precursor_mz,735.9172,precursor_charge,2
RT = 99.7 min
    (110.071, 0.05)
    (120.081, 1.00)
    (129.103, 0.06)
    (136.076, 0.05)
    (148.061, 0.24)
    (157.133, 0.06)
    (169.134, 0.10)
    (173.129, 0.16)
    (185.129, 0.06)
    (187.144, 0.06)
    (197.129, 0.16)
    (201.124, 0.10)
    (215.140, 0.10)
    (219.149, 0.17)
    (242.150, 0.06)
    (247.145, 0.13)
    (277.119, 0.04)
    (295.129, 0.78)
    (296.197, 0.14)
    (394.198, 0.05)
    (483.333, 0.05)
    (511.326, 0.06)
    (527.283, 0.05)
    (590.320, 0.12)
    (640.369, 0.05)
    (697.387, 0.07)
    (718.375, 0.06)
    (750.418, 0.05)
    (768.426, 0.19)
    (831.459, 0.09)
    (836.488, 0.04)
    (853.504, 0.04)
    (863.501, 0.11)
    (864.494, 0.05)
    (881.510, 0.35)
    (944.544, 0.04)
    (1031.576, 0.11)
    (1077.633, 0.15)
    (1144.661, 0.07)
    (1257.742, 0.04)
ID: ALGLGVEQLPVVFE
Conf.: 0.99
Not ruled out: n/a
Modified residues: none
Molecular formula: C69H111N15O20
Calculated monoisotopic mass: 1469.8130 Da
Intensity explained: 78%
Backbone bonds with an ion: 9 of 13
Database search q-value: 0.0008
Cleavage: one end was not made by the enzyme
Order not shown by the fragments: A1-L2, L4-V6, P10-V11
Ion assignments: F immonium at 120.081, y1 at 148.061, a2 at 157.133, int. PV-CO at 169.134, b2 at 185.129, int. PV at 197.129, int. VF-CO at 219.149, b3 at 242.150, int. VF at 247.145, y2-H2O at 277.119, y2 at 295.129, int. PVV at 296.197, y3 at 394.198, a6 at 483.333, b6 at 511.326, y5 at 590.320, b7 at 640.369, b8-H2O at 750.418, b8 at 768.426, y7 at 831.459, b9-H2O at 863.501, b9 at 881.510, b11 at 1077.633

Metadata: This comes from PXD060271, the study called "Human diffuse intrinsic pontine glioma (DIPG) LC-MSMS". Source species: Homo sapiens. The digest was prepared with trypsin. Note that the data were acquired on Q Exactive HF with HCD fragmentation.